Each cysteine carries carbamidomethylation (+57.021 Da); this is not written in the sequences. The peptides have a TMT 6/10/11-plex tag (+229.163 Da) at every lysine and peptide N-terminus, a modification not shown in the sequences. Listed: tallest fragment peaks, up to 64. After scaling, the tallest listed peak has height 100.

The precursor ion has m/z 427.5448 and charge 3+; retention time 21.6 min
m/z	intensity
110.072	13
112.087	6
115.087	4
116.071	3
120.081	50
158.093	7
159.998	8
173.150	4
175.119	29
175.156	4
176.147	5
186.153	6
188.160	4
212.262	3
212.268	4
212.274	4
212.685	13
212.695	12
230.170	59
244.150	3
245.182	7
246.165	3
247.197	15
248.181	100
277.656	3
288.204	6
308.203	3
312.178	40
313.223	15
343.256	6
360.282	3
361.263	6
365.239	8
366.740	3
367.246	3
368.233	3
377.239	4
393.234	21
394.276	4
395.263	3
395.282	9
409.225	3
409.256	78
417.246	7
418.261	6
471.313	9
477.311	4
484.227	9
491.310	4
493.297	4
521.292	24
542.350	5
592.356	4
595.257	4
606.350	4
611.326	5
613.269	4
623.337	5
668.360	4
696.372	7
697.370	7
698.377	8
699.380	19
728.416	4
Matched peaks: 110.072 Imm-H, 112.087 Imm-R-NH3, 120.081 Imm-F, 158.093 y1-NH3, 175.119 y1, 230.170 tag ion, 312.178 y2, 365.239 a1, 393.234 b1, 484.227 y4, 493.297 a2, 521.292 b2, 595.257 y5-H2O, 613.269 y5, 668.360 b3
Possible sequences:
1. YQFEGDHR (99%)
Molecular formula: C54[13C]4H82N15[15N]O17
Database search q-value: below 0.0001
From protein: Chromophore lyase CpcS/CpeS (cpcS, Q31RX6)
Measured neutral mass: 1279.613 Da
Residues the ladder does not order: G5-D6
Further peaks fit a co-eluting peptide: LQAEGHELR (3+, m/z 427.91): 288.204 y2, 417.246 y3, 471.313 b2, 542.350 b3, 611.326 y5, 728.416 b5

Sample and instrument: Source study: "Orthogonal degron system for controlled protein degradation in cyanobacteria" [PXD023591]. Sample species: Synechococcus elongatus PCC 7942 = FACHB-805. Sample conditions: strain: PCC 7942; method: TMT labelling, nanoLC-MS/MS Q Exactive HF-X, HCD DDA; mixed conditions: uninduced, 2 h induced, 4 h induced degron system (3 replicates each). Enzyme used for proteolysis: trypsin.